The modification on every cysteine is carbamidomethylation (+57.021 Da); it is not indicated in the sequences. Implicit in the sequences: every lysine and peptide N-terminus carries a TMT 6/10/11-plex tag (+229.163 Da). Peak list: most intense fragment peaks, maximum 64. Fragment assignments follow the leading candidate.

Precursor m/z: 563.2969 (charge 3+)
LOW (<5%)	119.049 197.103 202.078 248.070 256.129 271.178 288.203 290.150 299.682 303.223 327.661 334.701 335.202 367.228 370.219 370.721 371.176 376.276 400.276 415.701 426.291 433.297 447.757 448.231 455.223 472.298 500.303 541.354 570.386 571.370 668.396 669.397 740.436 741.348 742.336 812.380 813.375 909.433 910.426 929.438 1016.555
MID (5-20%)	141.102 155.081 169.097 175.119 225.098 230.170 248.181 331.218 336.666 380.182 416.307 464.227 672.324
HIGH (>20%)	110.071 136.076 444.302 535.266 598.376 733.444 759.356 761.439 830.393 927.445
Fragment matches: 175.119: y1 +R, 288.203: y2 +L, 448.231: y3 +C, 535.266: y4 +S, 672.324: y5 +H, 336.666: y5 2+, 759.356: y6 +S, 380.182: y6 2+, 830.393: y7 +A, 415.701: y7 2+, 927.445: y8 +P, 464.227: y8 2+, 331.218: b1 +T, 444.302: b2 +L, 541.354: b3 +P, 598.376: b4 +G, 761.439: b5 +Y, 1016.555: b8 +PAS, 271.178: y2-NH3, 327.661: y5-H2O 2+, 741.348: y6-H2O, 742.336: y6-NH3, 371.176: y6-H2O 2+, 812.380: y7-H2O, 813.375: y7-NH3, 909.433: y8-H2O, 910.426: y8-NH3, 455.223: y8-H2O 2+, 426.291: b2-H2O, 303.223: a1, 416.307: a2, 733.444: a5, 141.102: int. PA-CO, 155.081: int. PG, 169.097: int. PA, 197.103: int. SH-CO, 225.098: int. SH, 248.070: int. SC, 256.129: int. PAS, 110.071: H immonium, 136.076: Y immonium, 230.170: cleaved tag
Candidate peptides: {"TLPGYPASHSCLR": 0.99}
PTMs: only the fixed ones | Monoisotopic mass: 1686.8715 Da | Mass error: -1.5 ppm | Cleavages seen: 12 of 12 | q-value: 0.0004 | Precursor neutral mass: 1686.869 Da | Peptide ends: one end was not made by the enzyme

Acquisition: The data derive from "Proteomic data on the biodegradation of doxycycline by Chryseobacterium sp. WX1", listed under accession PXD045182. The sample analysed here came from Chryseobacterium sp. P567. Sample details: strain: WX1; material: cells; time: 24 h; medium: doxycycline degradation medium. Digestion enzyme: trypsin. The instrument was Orbitrap Exploris 480, and the fragmentation method was HCD.